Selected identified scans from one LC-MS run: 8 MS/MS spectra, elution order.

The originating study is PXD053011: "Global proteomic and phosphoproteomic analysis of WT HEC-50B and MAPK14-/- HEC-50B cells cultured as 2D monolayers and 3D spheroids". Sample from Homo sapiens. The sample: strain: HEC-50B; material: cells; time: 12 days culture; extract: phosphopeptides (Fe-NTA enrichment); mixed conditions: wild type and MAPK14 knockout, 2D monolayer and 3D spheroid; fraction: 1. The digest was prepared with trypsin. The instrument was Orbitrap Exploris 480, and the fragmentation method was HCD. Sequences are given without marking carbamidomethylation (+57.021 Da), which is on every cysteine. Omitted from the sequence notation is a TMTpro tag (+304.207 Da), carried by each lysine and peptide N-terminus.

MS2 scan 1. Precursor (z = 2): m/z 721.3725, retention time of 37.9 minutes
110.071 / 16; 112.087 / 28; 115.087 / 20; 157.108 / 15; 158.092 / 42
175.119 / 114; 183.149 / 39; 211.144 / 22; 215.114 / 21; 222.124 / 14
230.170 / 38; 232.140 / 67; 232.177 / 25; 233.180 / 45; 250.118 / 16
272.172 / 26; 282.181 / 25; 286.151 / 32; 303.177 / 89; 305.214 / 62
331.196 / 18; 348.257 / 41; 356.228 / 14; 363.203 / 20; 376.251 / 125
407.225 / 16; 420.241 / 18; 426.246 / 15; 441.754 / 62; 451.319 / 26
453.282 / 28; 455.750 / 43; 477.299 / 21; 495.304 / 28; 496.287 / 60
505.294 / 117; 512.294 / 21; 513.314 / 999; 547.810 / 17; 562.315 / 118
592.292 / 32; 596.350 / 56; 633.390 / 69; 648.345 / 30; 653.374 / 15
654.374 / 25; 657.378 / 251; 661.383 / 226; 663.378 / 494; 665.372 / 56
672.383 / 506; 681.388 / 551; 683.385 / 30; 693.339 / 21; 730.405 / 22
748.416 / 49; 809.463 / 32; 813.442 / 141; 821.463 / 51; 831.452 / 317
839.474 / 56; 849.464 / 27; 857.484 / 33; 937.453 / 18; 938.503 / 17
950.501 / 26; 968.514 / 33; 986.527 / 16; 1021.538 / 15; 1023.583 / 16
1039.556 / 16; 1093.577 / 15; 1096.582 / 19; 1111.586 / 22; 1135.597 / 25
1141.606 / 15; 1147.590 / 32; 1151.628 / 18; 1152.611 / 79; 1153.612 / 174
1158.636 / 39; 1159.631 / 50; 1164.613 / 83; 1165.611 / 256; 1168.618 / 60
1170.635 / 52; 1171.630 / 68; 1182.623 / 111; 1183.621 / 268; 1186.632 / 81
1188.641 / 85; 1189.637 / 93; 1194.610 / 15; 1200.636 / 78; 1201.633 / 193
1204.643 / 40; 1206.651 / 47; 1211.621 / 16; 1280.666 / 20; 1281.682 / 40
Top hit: AEGVST[Phospho]PLAGR, probability 0.99
PTMs: phosphorylation on T6; Elemental formula: C52[13C]7H102N15[15N]2O22P; Precursor mass error: +0.4 ppm
Peaks accounted for:
| m/z | ion |
|---|---|
| 112.087 | immonium R-NH3 |
| 157.108 | y1-H2O |
| 158.092 | y1-NH3 |
| 175.119 | y1 |
| 183.149 | PL-CO internal |
| 211.144 | PL internal |
| 215.114 | y2-NH3 |
| 232.140 | y2 |
| 282.181 | PLA internal |
| 286.151 | y3-NH3 |
| 303.177 | y3 |
| 305.214 | intact tag |
| 348.257 | a1 |
| 376.251 | b1 |
| 420.241 | y9-H3PO4^2 |
| 477.299 | a2 |
| 496.287 | y5-NH3 |
| 505.294 | b2 |
| 513.314 | y5 |
| 562.315 | b3 |
| 596.350 | y6-H3PO4 |
| 633.390 | a4 |
| 661.383 | b4 |
| 672.383 | parent-H3PO4^2 |
| 683.385 | y7-H3PO4 |
| 730.405 | b5-H2O |
| 748.416 | b5 |
| 831.452 | b6-H3PO4 |
| 839.474 | y9-H3PO4 |
| 937.453 | y9 |
| 968.514 | y10-H3PO4 |

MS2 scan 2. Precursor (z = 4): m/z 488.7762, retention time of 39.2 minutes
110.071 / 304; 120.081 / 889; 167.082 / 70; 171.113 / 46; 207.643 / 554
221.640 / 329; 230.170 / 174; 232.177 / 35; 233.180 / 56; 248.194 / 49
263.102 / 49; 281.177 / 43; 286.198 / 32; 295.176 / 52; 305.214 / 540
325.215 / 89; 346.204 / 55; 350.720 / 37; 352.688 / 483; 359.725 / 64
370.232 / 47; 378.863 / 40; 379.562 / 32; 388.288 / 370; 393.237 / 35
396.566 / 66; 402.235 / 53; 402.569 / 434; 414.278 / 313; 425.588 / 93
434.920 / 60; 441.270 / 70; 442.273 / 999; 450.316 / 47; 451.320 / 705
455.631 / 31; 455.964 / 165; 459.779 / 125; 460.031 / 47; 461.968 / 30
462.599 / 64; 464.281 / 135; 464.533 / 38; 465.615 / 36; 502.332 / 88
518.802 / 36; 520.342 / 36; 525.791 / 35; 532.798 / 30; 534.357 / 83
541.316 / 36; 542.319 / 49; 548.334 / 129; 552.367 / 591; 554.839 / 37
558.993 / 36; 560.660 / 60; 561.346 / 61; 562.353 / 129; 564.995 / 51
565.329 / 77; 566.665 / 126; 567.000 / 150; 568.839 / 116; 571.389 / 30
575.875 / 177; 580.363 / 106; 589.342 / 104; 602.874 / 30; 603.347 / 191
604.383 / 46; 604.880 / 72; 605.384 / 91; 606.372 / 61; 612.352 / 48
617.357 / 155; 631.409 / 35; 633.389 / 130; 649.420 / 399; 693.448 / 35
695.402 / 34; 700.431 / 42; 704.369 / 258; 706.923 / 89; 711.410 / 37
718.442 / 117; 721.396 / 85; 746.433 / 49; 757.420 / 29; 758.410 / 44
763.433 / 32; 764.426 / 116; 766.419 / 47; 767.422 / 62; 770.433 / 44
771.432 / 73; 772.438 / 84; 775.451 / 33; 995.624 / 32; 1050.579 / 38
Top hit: HFDKS[Phospho]PTK, probability 0.99
PTMs: phosphorylation on S5; Elemental formula: C67[13C]21H142N15[15N]6O25P; Precursor mass error: +0.4 ppm; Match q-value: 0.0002
Peaks accounted for:
| m/z | ion |
|---|---|
| 110.071 | immonium H |
| 120.081 | immonium F |
| 221.640 | b1^2 |
| 263.102 | FD internal |
| 295.176 | b2^2 |
| 305.214 | intact tag |
| 325.215 | y3^2 |
| 352.688 | b3^2 |
| 359.725 | y4-H3PO4^2 |
| 379.562 | b4^3 |
| 414.278 | a1 |
| 442.273 | b1 |
| 451.320 | y1 |
| 464.281 | parent-H3PO4^4 |
| 464.533 | parent-H3PO4^4 13C |
| 520.342 | DK-CO internal |
| 534.357 | y2-H2O |
| 548.334 | DK internal |
| 552.367 | y2 |
| 561.346 | a2 |
| 568.839 | b4^2 |
| 575.875 | y5-H3PO4^2 |
| 589.342 | b2 |
| 603.347 | b5-H3PO4^2 |
| 631.409 | y3-H2O |
| 633.389 | y6-H3PO4^2 |
| 649.420 | y3 |
| 695.402 | FDK internal |
| 704.369 | b3 |
| 706.923 | y7-H3PO4^2 |
| 718.442 | y4-H3PO4 |

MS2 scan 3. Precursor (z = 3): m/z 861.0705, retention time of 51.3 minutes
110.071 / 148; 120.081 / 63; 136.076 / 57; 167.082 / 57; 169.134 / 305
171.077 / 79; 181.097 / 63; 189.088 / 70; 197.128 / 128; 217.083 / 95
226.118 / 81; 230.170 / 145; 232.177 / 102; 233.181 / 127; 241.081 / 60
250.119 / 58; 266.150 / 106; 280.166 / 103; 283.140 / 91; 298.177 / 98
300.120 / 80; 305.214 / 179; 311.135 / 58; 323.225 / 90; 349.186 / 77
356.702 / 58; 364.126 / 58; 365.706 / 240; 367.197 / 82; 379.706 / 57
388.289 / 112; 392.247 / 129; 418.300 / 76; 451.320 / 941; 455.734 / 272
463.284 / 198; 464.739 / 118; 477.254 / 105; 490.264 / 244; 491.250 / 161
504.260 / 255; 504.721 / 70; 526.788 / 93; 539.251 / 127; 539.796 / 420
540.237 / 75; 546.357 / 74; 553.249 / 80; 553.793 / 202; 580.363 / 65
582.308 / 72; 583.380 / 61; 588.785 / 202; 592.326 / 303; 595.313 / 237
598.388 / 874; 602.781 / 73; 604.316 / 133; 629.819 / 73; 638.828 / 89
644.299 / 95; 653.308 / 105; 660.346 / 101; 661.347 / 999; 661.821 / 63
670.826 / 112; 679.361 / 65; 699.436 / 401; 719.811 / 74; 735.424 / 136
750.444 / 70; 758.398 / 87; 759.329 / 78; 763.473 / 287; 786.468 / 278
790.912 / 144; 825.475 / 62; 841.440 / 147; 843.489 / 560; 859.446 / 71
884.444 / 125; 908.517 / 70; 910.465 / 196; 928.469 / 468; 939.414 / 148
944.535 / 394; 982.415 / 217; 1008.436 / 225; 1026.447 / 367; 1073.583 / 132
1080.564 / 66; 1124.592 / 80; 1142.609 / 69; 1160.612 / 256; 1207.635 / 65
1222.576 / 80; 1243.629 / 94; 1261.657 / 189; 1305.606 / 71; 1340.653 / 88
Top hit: SAES[Phospho]PTS[Phospho]PVTSETGSTFK, probability 0.95
PTMs: phosphorylation on S4 and phosphorylation on S7; Elemental formula: C92[13C]14H173N21[15N]4O44P2; Precursor mass error: +0.1 ppm
Peaks accounted for:
| m/z | ion |
|---|---|
| 120.081 | immonium F |
| 169.134 | PV-CO internal |
| 171.077 | TS-H2O internal |
| 189.088 | TS internal |
| 197.128 | PV internal |
| 217.083 | SE internal |
| 280.166 | PVT-H2O internal |
| 298.177 | PVT internal |
| 305.214 | intact tag |
| 364.126 | S[Phospho]PV internal |
| 392.247 | b1 |
| 451.320 | y1 |
| 463.284 | b2 |
| 592.326 | b3 |
| 598.388 | y2 |
| 661.347 | b4-H3PO4 |
| 699.436 | y3 |
| 758.398 | b5-H3PO4 |
| 759.329 | b4 |
| 786.468 | y4 |
| 825.475 | y5-H2O |
| 843.489 | y5 |
| 859.446 | b6-H3PO4 |
| 939.414 | b6-H2O |
| 944.535 | y6 |
| 1026.447 | b7-H3PO4 |
| 1073.583 | y7 |
| 1142.609 | y8-H2O |
| 1160.612 | y8 |
| 1222.576 | b9-H3PO4 |
| 1261.657 | y9 |

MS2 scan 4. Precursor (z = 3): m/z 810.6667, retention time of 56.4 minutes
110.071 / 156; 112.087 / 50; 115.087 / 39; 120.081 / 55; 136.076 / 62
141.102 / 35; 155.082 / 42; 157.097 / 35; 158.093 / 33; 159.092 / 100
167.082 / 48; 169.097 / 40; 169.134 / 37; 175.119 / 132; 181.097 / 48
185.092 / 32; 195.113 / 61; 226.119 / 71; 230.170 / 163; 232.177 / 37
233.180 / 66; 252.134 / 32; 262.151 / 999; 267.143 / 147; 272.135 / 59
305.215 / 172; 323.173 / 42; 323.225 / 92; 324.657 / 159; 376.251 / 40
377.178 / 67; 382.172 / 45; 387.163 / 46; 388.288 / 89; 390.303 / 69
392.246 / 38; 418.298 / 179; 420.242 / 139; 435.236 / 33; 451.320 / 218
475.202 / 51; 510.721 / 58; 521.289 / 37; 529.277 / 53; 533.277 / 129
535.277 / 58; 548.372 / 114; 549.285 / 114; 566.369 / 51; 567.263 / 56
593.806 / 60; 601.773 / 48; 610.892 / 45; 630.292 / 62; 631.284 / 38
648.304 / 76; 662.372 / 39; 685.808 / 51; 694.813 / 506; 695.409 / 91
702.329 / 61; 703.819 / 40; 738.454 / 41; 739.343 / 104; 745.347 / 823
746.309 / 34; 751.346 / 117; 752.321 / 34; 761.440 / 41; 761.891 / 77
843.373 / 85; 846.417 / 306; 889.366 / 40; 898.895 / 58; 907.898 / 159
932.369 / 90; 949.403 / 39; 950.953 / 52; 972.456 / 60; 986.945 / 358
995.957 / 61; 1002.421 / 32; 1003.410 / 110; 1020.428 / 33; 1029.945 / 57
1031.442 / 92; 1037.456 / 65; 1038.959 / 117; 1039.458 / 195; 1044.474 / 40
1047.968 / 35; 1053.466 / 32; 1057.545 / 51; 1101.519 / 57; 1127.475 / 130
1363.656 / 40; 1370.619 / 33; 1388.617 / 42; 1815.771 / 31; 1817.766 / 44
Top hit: DELS[Phospho]DWS[Phospho]LAGEDDRDSR, probability 0.99
PTMs: phosphorylation on S4 and phosphorylation on S7; Elemental formula: C87[13C]7H147N25[15N]2O44P2; Precursor mass error: +1.5 ppm; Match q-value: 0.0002
Peaks accounted for:
| m/z | ion |
|---|---|
| 112.087 | immonium R-NH3 |
| 158.093 | y1-NH3 |
| 159.092 | immonium W |
| 175.119 | y1 |
| 262.151 | y2 |
| 267.143 | y4^2 |
| 305.215 | intact tag |
| 324.657 | y5^2 |
| 377.178 | y3 |
| 382.172 | y6^2 |
| 387.163 | DDR internal |
| 392.246 | a1 |
| 420.242 | b1 |
| 475.202 | y8^2 |
| 510.721 | y9^2 |
| 521.289 | a2 |
| 533.277 | y4 |
| 549.285 | b2 |
| 567.263 | y10^2 |
| 601.773 | y11-H3PO4^2 |
| 630.292 | y5-H2O |
| 631.284 | y5-NH3 |
| 648.304 | y5 |
| 662.372 | b3 |
| 694.813 | y12-H3PO4^2 |
| 746.309 | y6-NH3 |
| 752.321 | y13-H3PO4^2 |
| 846.417 | b5-H3PO4 |
| 932.369 | y8-NH3 |
| 949.403 | y8 |
| 1002.421 | y9-H2O |
| 1003.410 | y9-NH3 |
| 1020.428 | y9 |
| 1388.617 | y12-H3PO4 |

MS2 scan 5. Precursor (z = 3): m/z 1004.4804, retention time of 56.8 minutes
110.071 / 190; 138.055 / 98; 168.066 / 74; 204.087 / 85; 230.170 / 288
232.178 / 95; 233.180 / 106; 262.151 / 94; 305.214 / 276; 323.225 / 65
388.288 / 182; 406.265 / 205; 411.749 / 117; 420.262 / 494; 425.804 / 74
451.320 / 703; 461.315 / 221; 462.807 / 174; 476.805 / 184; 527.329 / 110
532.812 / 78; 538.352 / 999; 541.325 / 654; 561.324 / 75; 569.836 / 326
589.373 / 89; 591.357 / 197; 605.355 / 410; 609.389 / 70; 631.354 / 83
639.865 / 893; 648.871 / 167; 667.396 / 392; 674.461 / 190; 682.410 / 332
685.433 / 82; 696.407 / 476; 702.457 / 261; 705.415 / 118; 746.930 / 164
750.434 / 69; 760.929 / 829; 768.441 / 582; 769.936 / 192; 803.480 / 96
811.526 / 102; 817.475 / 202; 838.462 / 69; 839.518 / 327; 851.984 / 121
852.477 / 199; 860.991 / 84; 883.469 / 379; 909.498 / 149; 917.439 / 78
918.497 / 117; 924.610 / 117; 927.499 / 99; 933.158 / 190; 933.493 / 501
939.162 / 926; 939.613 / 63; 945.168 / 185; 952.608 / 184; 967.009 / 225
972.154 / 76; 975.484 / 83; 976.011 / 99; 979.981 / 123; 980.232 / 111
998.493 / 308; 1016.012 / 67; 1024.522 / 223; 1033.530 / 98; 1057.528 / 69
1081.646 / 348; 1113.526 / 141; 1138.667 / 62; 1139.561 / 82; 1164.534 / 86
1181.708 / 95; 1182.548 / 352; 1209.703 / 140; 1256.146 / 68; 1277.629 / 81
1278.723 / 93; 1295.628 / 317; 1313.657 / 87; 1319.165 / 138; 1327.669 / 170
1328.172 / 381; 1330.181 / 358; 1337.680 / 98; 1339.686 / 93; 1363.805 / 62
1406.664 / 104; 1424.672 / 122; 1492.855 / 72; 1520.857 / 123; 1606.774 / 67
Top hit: RQLHLEGAS[Phospho]LELS[Phospho]DDDTESK, probability 0.99
PTMs: phosphorylation on S9 and phosphorylation on S13; Elemental formula: C108[13C]14H203N29[15N]4O50P2; Precursor mass error: +0.4 ppm; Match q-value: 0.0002
Peaks accounted for:
| m/z | ion |
|---|---|
| 110.071 | immonium H |
| 305.214 | intact tag |
| 411.749 | b4-NH3^2 |
| 420.262 | b4^2 |
| 451.320 | y1 |
| 461.315 | b1 |
| 476.805 | b5^2 |
| 532.812 | b6-NH3^2 |
| 538.352 | y2 |
| 541.325 | b6^2 |
| 561.324 | b7-NH3^2 |
| 569.836 | b7^2 |
| 589.373 | b2 |
| 605.355 | b8^2 |
| 639.865 | b9-H3PO4^2 |
| 667.396 | y3 |
| 674.461 | a3 |
| 685.433 | b3-NH3 |
| 696.407 | b10-H3PO4^2 |
| 702.457 | b3 |
| 750.434 | y4-H2O |
| 760.929 | b11-H3PO4^2 |
| 768.441 | y4 |
| 811.526 | a4 |
| 817.475 | b12-H3PO4^2 |
| 839.518 | b4 |
| 883.469 | y5 |
| 924.610 | a5 |
| 952.608 | b5 |
| 998.493 | y6 |
| 1081.646 | b6 |
| 1113.526 | y7 |
| 1138.667 | b7 |
| 1181.708 | a8 |
| 1182.548 | y8-H3PO4 |
| 1209.703 | b8 |
| 1278.723 | b9-H3PO4 |
| 1295.628 | y9-H3PO4 |
| 1424.672 | y10-H3PO4 |
| 1520.857 | b11-H3PO4 |

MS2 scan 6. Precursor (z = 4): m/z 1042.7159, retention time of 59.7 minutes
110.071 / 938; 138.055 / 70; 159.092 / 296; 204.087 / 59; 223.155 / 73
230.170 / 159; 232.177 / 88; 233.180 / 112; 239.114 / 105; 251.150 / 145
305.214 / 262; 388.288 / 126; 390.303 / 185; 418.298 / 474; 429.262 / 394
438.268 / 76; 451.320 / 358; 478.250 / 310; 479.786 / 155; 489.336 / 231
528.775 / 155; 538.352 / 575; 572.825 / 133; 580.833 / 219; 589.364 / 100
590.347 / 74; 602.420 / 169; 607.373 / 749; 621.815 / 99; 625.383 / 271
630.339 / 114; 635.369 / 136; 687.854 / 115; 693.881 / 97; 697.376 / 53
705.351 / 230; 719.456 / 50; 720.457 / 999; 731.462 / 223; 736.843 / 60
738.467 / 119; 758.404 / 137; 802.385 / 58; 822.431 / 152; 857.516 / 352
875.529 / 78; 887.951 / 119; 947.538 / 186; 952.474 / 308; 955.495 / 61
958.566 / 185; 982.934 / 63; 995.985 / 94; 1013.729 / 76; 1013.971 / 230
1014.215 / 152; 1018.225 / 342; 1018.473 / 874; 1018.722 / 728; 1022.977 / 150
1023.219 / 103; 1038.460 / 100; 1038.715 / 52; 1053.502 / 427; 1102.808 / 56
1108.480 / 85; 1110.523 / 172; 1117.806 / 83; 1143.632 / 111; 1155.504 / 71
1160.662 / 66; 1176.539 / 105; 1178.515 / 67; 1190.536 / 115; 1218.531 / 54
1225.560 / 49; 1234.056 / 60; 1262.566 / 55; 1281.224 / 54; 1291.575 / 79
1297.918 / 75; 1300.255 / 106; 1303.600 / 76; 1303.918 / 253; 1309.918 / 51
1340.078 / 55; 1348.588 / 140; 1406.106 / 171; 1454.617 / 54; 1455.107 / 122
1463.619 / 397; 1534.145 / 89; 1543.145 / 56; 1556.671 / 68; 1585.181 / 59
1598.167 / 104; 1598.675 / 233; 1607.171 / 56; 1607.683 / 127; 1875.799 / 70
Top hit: IALESEGRPEEQMESDNCSGGDDDWTHLS[Phospho]SK, probability 0.98
PTMs: phosphorylation on S29; Elemental formula: C156[13C]14H266N43[15N]4O68PS2; Precursor mass error: +0.3 ppm; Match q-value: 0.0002
Peaks accounted for:
| m/z | ion |
|---|---|
| 110.071 | immonium H |
| 159.092 | immonium W |
| 223.155 | HL-CO internal |
| 239.114 | TH internal |
| 251.150 | HL internal |
| 305.214 | intact tag |
| 390.303 | a1 |
| 418.298 | b1 |
| 429.262 | y5-H3PO4^2 |
| 451.320 | y1 |
| 478.250 | y5^2 |
| 479.786 | y6-H3PO4^2 |
| 489.336 | b2 |
| 528.775 | y6^2 |
| 538.352 | y2 |
| 572.825 | y7-H3PO4^2 |
| 580.833 | b8^2 |
| 602.420 | b3 |
| 607.373 | y3-H3PO4 |
| 621.815 | y7^2 |
| 630.339 | y8-H3PO4^2 |
| 687.854 | y9-H3PO4^2 |
| 693.881 | b10^2 |
| 705.351 | y3 |
| 720.457 | y4-H3PO4 |
| 731.462 | b4 |
| 736.843 | y9^2 |
| 758.404 | b11^2 |
| 802.385 | y12-H3PO4^2 |
| 822.431 | b12^2 |
| 857.516 | y5-H3PO4 |
| 887.951 | b13^2 |
| 947.538 | b6 |
| 952.474 | b14^2 |
| 955.495 | y5 |
| 958.566 | y6-H3PO4 |
| 982.934 | y15-H3PO4^2 |
| 995.985 | b15^2 |
| 1018.225 | parent-H3PO4^4 |
| 1018.473 | parent-H3PO4^4 13C |
| 1018.722 | parent-H3PO4^4 13C2 |
| 1038.460 | parent-NH3^4 |
| 1038.715 | parent-NH3^4 13C |
| 1053.502 | b16^2 |
| 1110.523 | b17^2 |
| 1143.632 | b8-NH3 |
| 1160.662 | b8 |
| 1190.536 | b18^2 |
| 1234.056 | b19^2 |
| 1262.566 | b20^2 |
| 1340.078 | b22-NH3^2 |
| 1348.588 | b22^2 |
| 1406.106 | b23^2 |
| 1454.617 | b24-H2O^2 |
| 1455.107 | b24-NH3^2 |
| 1463.619 | b24^2 |
| 1556.671 | b25^2 |
| 1598.167 | b26-H2O^2 |
| 1598.675 | b26-NH3^2 |
| 1607.171 | b26^2 |
| 1607.683 | b26^2 13C |

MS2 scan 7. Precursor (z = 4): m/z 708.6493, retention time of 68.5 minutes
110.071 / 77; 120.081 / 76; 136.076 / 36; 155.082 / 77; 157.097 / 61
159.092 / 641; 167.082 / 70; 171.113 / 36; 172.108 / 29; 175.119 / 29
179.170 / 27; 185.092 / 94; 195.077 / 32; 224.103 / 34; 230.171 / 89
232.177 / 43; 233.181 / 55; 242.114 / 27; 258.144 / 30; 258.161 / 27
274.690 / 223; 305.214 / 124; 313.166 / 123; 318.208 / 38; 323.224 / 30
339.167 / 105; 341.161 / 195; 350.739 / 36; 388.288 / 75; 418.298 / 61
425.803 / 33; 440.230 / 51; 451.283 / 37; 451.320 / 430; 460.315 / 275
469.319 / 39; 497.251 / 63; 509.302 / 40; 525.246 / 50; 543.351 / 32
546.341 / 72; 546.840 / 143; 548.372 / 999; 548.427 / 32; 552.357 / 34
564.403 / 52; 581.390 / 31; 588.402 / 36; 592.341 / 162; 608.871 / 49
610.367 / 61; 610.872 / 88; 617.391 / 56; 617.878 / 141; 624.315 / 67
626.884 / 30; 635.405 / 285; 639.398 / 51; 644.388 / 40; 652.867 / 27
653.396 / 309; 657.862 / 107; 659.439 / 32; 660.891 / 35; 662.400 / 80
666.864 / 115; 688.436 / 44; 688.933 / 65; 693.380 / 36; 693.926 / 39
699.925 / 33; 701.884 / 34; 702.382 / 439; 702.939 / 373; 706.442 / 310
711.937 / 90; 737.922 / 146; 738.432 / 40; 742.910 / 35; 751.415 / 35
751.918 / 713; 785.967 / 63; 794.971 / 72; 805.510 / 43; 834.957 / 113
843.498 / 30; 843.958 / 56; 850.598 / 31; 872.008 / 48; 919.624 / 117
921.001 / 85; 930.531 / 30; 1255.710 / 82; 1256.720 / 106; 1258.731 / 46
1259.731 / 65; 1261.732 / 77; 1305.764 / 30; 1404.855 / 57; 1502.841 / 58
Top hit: LKS[Phospho]PSMAVPSPGWVASPK, probability 0.98
PTMs: phosphorylation on S3; Elemental formula: C108[13C]21H211N24[15N]6O35PS; Precursor mass error: +1.5 ppm; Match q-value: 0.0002
Peaks accounted for:
| m/z | ion |
|---|---|
| 155.082 | PG internal |
| 157.097 | PS-CO internal |
| 159.092 | immonium W |
| 167.082 | PS-H2O internal |
| 171.113 | AV internal |
| 185.092 | PS internal |
| 224.103 | SPG-H2O internal |
| 242.114 | SPG internal |
| 258.144 | VAS internal |
| 274.690 | y2^2 |
| 305.214 | intact tag |
| 318.208 | y3^2 |
| 339.167 | PSPG internal |
| 341.161 | PGW internal |
| 418.298 | b1 |
| 425.803 | b2^2 |
| 440.230 | PGWV internal |
| 451.320 | y1 |
| 460.315 | b3-H3PO4^2 |
| 509.302 | b3^2 |
| 525.246 | PSPGW internal |
| 548.372 | y2 |
| 552.357 | b5-H3PO4^2 |
| 592.341 | b5-H2O^2 |
| 617.391 | y3-H2O |
| 617.878 | b6-H3PO4^2 |
| 624.315 | PSPGWV internal |
| 635.405 | y3 |
| 653.396 | b7-H3PO4^2 |
| 657.862 | b6-H2O^2 |
| 666.864 | b6^2 |
| 688.436 | y4-H2O |
| 693.380 | b7-H2O^2 |
| 702.382 | b7^2 |
| 706.442 | y4 |
| 742.910 | b8-H2O^2 |
| 751.918 | b8^2 |
| 794.971 | b10-H3PO4^2 |
| 805.510 | y5 |
| 834.957 | b10-H2O^2 |
| 843.498 | b11-H3PO4^2 |
| 843.958 | b10^2 |
| 850.598 | b2 |
| 872.008 | b12-H3PO4^2 |
| 919.624 | b3-H3PO4 |
| 921.001 | b12^2 |
| 1404.855 | b8-H3PO4 |
| 1502.841 | b8 |

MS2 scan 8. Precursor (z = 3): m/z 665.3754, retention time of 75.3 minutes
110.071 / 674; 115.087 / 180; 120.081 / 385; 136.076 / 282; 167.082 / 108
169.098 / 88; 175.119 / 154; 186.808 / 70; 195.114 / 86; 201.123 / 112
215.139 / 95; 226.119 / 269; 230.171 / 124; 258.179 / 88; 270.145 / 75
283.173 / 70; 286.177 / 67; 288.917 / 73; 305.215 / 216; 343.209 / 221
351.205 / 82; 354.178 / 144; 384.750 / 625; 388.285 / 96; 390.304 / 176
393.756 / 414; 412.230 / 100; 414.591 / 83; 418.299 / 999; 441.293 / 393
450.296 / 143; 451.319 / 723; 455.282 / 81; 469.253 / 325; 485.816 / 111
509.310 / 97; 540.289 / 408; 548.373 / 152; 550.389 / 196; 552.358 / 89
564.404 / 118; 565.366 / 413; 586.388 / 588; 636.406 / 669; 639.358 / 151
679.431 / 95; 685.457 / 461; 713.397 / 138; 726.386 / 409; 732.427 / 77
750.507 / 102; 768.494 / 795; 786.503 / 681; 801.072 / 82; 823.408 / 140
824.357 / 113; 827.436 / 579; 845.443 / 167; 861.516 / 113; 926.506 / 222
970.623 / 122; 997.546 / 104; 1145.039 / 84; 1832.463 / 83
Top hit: IPAVTLAVTSVAGS[Phospho]PAR, probability 0.90
PTMs: phosphorylation on S14; Elemental formula: C79[13C]7H150N21[15N]2O28P; Precursor mass error: +5.5 ppm
Peaks accounted for:
| m/z | ion |
|---|---|
| 169.098 | PA internal |
| 175.119 | y1 |
| 201.123 | VT internal |
| 215.139 | TL internal |
| 286.177 | TLA internal |
| 305.215 | intact tag |
| 343.209 | y3 |
| 390.304 | a1 |
| 412.230 | y4-H3PO4 |
| 418.299 | b1 |
| 469.253 | y5-H3PO4 |
| 540.289 | y6-H3PO4 |
| 586.388 | b3 |
| 639.358 | y7-H3PO4 |
| 685.457 | b4 |
| 726.386 | y8-H3PO4 |
| 768.494 | b5-H2O |
| 786.503 | b5 |
| 827.436 | y9-H3PO4 |
| 926.506 | y10-H3PO4 |
| 970.623 | b7 |
| 997.546 | y11-H3PO4 |